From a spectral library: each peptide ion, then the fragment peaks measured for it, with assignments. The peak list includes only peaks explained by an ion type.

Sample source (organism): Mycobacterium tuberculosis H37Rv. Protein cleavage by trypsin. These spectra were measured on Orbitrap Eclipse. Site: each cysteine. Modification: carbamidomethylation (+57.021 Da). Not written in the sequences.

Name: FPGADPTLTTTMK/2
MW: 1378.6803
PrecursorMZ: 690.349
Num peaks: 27
120.081 35 imm(F)
129.102 11 y1-H2O
130.086 8 y1-NH3
147.113 17 y1
155.081 17 internal PG
187.145 6 internal TL-CO
215.140 8 internal TL
217.134 28 a2
226.119 19 internal PGA
245.130 11 b2
278.153 11 y2
302.153 10 b3
341.147 60 internal PGAD
480.253 8 y4
488.216 25 b5
564.261 6 y5-NH3
581.296 13 y5
616.816 60 y12^2+
681.847 8 precursor-NH3^2+
694.384 6 y6
874.478 9 y8-H2O
882.439 7 b9-H2O
892.483 100 y8
1007.505 22 y9
1078.541 9 y10
1135.568 49 y11
1232.629 8 y12
Confidence: 0.99

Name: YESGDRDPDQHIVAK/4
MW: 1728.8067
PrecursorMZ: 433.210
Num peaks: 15
110.071 27 imm(H)
129.102 18 y1-H2O
130.086 12 y1-NH3
136.075 82 imm(Y)
147.112 16 y1
218.150 16 y2
265.118 17 a2
317.219 9 y3
339.703 9 y6-NH3^2+
430.302 6 y4
454.253 7 y8^2+
503.257 16 y9-NH3^2+
567.360 5 y5
642.251 10 b11-NH3^2+
647.338 100 y11^2+
Confidence: 0.99